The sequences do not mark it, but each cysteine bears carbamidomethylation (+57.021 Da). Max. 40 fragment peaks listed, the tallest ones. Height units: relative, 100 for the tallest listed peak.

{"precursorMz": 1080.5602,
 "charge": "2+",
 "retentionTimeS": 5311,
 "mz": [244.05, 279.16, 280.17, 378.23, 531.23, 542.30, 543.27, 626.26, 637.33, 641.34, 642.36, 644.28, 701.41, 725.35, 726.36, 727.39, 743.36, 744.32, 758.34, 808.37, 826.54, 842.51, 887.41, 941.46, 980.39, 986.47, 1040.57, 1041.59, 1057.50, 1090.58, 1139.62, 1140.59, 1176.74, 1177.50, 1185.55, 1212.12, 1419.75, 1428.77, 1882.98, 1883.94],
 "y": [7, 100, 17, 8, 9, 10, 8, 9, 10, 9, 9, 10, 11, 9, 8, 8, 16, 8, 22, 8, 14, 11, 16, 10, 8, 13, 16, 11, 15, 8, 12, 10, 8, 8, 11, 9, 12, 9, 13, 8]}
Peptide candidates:
  TADQDLVVDVGKPLTMVVPY [0.90]
Modifications: none | Formula: C97H158N22O31S | Mass error: -5.8 ppm | Matched intensity: 37% | Protein: Titin (TTN, Q8WZ42) | Residues: 13931-13950 | Cleavage: one end was not made by the enzyme | Residues the ladder does not order: T1-D5, D9-V17, P19-Y20
Identified fragments: 279.16 [y2]; 378.23 [y3]; 531.23 [b5]; 644.28 [b6]; 743.36 [b7]; 842.51 [b8]; 941.46 [b18²⁺]; 626.26 [b6-H2O]; 725.35 [b7-H2O]; 744.32 [b7+i]

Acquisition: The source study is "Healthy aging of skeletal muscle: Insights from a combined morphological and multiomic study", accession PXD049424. The origin of the sample is Homo sapiens. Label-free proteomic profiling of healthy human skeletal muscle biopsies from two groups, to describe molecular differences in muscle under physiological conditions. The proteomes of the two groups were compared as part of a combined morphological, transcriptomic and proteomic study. The sample: material: skeletal muscle biopsy; clinical group: healthy (no neuromuscular disorder); extract: whole tissue protein lysate, tryptic digest. For digestion, trypsin was used. Mass spectrometer Orbitrap Fusion Lumos, fragmentation HCD. Fragment m/z values are accurate only to about 0.5.